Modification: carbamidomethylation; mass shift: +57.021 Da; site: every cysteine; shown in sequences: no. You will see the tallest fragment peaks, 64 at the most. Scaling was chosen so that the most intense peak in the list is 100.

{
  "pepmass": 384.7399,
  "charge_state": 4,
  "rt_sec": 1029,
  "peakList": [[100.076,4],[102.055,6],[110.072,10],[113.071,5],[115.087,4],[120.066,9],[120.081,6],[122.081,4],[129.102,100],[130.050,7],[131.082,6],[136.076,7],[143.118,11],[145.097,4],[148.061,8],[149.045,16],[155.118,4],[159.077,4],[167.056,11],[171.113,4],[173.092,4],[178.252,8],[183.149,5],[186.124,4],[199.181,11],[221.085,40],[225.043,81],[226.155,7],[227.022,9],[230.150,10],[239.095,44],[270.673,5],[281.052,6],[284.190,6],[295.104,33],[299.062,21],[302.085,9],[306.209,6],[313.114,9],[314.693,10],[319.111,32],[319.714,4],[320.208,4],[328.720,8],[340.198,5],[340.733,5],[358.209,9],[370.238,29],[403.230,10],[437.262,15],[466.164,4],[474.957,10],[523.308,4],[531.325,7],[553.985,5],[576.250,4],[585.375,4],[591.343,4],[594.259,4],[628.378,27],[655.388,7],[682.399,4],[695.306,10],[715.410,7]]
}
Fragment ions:
148.06	y1 +E
403.23	y3 +VR
531.33	y4 +K
628.38	y5 +P
314.69	y5(2+)
715.41	y6 +S
358.21	y6(2+)
591.34	y10(2+)
655.39	y11(2+) +K
437.26	y11(3+)
474.96	y12(3+) +I
130.05	y1-H2O
199.18	a2
102.06	immonium E
Potential peptides:
#1 LIKRPNVSPKVRE	99%
Monoisotopic mass: 1534.9307 Da; Precursor mass error: -0.2 ppm; Share of listed intensity explained: 18%; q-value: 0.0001; Neutral mass: 1534.930 Da; Order taken from the database: R4-V7, V11-R12

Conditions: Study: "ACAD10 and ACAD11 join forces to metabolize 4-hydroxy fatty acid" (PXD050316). Species of origin: Homo sapiens. Protein cleavage by Glu-C. Data were collected with HCD fragmentation on Orbitrap Fusion Lumos.